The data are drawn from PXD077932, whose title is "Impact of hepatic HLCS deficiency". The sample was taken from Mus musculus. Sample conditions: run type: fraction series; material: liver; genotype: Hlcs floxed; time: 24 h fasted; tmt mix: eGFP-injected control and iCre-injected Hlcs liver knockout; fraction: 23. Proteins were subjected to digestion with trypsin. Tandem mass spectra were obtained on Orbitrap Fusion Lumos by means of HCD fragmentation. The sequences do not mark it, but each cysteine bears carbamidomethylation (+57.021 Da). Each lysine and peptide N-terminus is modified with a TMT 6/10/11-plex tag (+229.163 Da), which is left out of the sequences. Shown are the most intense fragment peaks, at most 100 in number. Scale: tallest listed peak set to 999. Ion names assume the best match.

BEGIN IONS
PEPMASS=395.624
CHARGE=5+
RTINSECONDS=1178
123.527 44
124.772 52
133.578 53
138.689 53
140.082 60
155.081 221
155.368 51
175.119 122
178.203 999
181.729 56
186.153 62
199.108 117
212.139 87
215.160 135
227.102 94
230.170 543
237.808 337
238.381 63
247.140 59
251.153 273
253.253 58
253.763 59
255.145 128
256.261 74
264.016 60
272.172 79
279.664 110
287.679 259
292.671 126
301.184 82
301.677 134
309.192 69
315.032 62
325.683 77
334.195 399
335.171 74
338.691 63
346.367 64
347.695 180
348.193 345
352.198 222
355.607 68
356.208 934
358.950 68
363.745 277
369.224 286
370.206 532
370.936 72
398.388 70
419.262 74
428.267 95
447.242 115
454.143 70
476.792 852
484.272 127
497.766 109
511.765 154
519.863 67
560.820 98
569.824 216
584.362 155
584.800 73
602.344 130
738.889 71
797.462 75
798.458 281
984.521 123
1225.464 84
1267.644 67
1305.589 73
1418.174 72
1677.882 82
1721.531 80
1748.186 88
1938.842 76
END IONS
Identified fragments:
y1 175.119
y2 272.172
y3 369.224
y4++ 363.745
y5++ 428.267
y6++ 476.792
y8++ 569.824
b2++ 251.153
b3 602.344
b3++ 301.677
b4++ 370.206
b4+++ 247.140
b6++ 447.242
b7++ 511.765
y2-NH3 255.145
y3-NH3 352.198
y5-H2O++ 419.262
y8-H2O++ 560.820
b2-NH3 484.272
b3-H2O++ 292.671
internal PEK 584.362
tag ion 230.170
Top hit: RDTHPGEPEKPPR, very high
Molecular formula: C80[13C]8H142N24[15N]2O25; Calculated mass: 1973.0849 Da; Cleavages seen: 11 of 12; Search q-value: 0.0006; Protein's organism: Mus musculus; Order not shown by the fragments: R1-D2